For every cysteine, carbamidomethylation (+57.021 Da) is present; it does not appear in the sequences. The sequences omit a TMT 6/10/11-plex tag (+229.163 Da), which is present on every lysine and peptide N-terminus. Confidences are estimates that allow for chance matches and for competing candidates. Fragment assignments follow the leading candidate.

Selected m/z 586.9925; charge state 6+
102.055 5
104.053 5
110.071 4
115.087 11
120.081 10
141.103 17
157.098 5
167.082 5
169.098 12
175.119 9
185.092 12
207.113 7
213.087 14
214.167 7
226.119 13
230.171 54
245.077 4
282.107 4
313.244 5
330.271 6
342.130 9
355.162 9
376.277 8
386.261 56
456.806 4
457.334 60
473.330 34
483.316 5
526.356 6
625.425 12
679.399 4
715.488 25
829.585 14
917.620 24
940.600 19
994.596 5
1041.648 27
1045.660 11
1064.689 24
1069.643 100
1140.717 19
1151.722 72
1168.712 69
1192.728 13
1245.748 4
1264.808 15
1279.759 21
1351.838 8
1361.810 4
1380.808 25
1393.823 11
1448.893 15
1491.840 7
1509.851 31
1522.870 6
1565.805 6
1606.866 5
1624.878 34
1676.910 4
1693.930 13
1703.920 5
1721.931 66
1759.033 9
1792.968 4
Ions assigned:
376.277 → y(1) +K
473.330 → y(2) +P
917.620 → y(4) +SK
1064.689 → y(5) +F
1151.722 → y(6) +S
1264.808 → y(7) +I
1351.838 → y(8) +S
1448.893 → y(9) +P
715.488 → b(2) +QK
940.600 → b(4) +PQ
1069.643 → b(5) +E
1168.712 → b(6) +V
1393.823 → b(8) +PQ
1522.870 → b(9) +E
1693.930 → b(11) +NG
1676.910 → b(11)-NH3
1041.648 → a(5)
1140.717 → a(6)
157.098 → PS-CO internal
167.082 → PS-H2O internal
185.092 → PS internal
213.087 → DP internal
226.119 → PQ internal
245.077 → ED internal
342.130 → EDP internal
355.162 → PQE internal
679.399 → SFSK internal
102.055 → immonium E
104.053 → immonium M
120.081 → immonium F
230.171 → tag ion
Plausible peptides:
1) QKPQEVPQENGMEDPSISFSKPK (99%)
PTMs: only the fixed ones | Chemical formula: C144[13C]16H258N34[15N]4O47S | Precursor error: +0.2 ppm | Share of listed intensity explained: 57% | Bond coverage: 15 of 22 | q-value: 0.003 | Protein match: Nucleolar protein 56 (NOP56, O00567) | Organism: Homo sapiens | Precursor neutral mass: 3515.911 Da

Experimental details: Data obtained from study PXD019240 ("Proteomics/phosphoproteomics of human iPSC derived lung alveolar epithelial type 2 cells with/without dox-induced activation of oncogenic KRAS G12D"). Sample from Homo sapiens. The sample: strain: iPSC line with NKX2-1 GFP and SFTPC tdTomato reporters; material: iPSC-derived alveolar epithelial type 2 cells; genotype: doxycycline-inducible KRAS G12D in AAVS1; extract: whole proteome; tmt mix: doxycycline vs vehicle. Protease: trypsin. MS instrument: Q Exactive HF-X. Note that fragments of known charge are reported as if singly charged.